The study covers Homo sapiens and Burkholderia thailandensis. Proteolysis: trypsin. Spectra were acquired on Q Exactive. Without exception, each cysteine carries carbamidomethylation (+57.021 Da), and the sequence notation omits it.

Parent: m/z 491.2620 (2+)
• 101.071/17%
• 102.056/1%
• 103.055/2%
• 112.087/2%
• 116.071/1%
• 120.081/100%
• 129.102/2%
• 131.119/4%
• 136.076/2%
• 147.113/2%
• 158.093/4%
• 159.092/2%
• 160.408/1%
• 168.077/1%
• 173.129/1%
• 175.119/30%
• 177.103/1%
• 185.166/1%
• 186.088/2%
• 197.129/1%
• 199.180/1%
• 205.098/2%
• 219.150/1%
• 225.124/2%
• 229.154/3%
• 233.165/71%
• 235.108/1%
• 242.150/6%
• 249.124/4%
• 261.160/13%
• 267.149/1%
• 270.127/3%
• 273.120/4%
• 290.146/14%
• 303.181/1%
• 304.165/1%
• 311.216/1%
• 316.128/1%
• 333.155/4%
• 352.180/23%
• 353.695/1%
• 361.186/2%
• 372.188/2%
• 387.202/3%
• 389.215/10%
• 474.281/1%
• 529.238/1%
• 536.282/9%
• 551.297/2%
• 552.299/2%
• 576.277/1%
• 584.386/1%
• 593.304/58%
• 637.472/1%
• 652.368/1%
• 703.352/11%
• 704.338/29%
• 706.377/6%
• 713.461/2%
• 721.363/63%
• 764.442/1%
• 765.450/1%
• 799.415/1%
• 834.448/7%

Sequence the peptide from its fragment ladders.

The precursor ion (m/z 491.2620, charge 2+) has a neutral mass of 980.509 Da.

For the y series, read from the C-terminus and start from water plus a proton (19.018):
y1 175.119: +156.101 = R
y2 290.146: +115.027 = D
y4 536.282: +246.136 = a gap that may be F + V (this step gives no order)
y6 721.363: +185.081 = a gap that may be A + N, or G + Q (this step gives no order)
y7 834.448: +113.085 = L/I
Between the last y ion and the whole peptide (MH+): 147.07 = F

b ladder from the N-terminus, baseline proton = 1.007:
b2 261.160: +260.153 = a gap that may be F + L/I (this step gives no order)
b3 389.215: +128.055 = Q
b5 593.304: +204.089 = a gap that may be F + G (this step gives no order)
MH+ less water exceeds the last b ion by 370.20, corresponding to a gap of unknown composition

Between the cleavages of b 389.215 and y 536.282, by the precursor mass: 57.03 = G
Between the cleavages of b 593.304 and y 536.282, by the precursor mass: 147.06 = F
Between the cleavages of b 593.304 and y 290.146, by the precursor mass: 99.07 = V

Match = FLQGFVDR, mass (calc.) = 980.508 Da. Note that the steps do not separate L from I.

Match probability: 99%
Annotation: 175.119 = y1 +R; 290.146 = y2 +D; 536.282 = y4 +FV; 721.363 = y6 +QG; 361.186 = y6(2+); 834.448 = y7 +L; 261.160 = b2 +FL; 389.215 = b3 +Q; 593.304 = b5 +GF; 158.093 = y1-NH3; 273.120 = y2-NH3; 703.352 = y6-H2O; 704.338 = y6-NH3; 352.180 = y6-H2O(2+); 372.188 = b3-NH3; 576.277 = b5-NH3; 233.165 = a2; 177.103 = internal GF-CO; 186.088 = internal QG; 205.098 = internal GF; 242.150 = internal LQ; 304.165 = internal GFV; 333.155 = internal QGF; 101.071 = Q immonium; 112.087 = R-NH3 immonium; 120.081 = F immonium